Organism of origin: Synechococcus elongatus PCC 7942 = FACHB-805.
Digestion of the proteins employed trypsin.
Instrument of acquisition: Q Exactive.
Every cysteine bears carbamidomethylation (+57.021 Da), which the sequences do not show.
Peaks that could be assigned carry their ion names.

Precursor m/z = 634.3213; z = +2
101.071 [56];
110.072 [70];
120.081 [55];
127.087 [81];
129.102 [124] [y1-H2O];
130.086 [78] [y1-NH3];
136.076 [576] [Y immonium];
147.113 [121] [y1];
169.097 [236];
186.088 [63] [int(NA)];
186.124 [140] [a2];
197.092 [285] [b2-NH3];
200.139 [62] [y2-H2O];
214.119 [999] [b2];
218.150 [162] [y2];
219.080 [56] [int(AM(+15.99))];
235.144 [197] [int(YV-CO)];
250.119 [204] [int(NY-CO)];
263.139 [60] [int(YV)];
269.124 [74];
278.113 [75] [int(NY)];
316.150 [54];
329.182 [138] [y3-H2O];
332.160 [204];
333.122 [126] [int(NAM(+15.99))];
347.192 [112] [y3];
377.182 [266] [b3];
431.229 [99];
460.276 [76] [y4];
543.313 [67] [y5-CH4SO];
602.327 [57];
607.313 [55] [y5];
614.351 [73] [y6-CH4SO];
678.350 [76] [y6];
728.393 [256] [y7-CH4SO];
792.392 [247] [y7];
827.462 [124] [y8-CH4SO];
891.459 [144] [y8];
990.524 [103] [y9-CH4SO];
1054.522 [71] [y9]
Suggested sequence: VNYVNAM(+15.99)IEAK (99%)
Modifications: oxidation on M7
Monoisotopic mass: 1266.6278 Da
Precursor mass error: +0.2 ppm
Protein match: D-3-phosphoglycerate dehydrogenase (Synpcc7942_1501, Q31N38)
Protein positions: 400-410
Observed mass: 1266.628 Da